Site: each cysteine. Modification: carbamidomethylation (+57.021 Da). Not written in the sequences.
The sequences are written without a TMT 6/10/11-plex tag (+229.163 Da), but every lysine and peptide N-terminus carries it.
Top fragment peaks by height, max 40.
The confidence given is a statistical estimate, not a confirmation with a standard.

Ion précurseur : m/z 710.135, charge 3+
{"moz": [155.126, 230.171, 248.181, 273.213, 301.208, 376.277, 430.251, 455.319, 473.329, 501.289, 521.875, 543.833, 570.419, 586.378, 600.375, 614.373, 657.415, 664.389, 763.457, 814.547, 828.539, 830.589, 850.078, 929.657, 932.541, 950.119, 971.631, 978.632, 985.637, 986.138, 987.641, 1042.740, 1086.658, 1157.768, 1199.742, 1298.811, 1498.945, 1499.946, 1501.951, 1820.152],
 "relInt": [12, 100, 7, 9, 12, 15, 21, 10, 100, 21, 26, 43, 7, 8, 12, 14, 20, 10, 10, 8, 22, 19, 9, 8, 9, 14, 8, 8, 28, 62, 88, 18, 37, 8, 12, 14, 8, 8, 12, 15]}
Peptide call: AEAIKDLVKPK [near certain]
PTMs: only the fixed ones
Calculated monoisotopic mass: 2127.3803 Da
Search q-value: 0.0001
Observed mass: 2127.383 Da
Residues whose order the peaks leave open: none
Identified fragments: 230.17 tag ion; 473.33 y2; 543.83 b6^2; 1086.66 b6; 521.88 y5^2; 828.54 b9^2; 430.25 b2; 501.29 b3; 657.42 int. AIKD; 830.59 y3; 1042.74 y5; 376.28 y1; 1298.81 b8; 614.37 b4; 600.38 b7^2; 1199.74 b7; 301.21 b1; 455.32 y2-H2O; 850.08 y9^2; 273.21 a1; 929.66 y4; 1157.77 y6; 971.63 b5; 586.38 a4; 570.42 int. LVK

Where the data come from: Organism of origin: Cricetulus griseus. Sample details: tmt channels: CHO-K1-IgG cells, CHL-YN-IgG cells, lung tissue (triplicates); fraction: 24. The digestion used trypsin. Spectra from Orbitrap Fusion Lumos, fragmentation method HCD.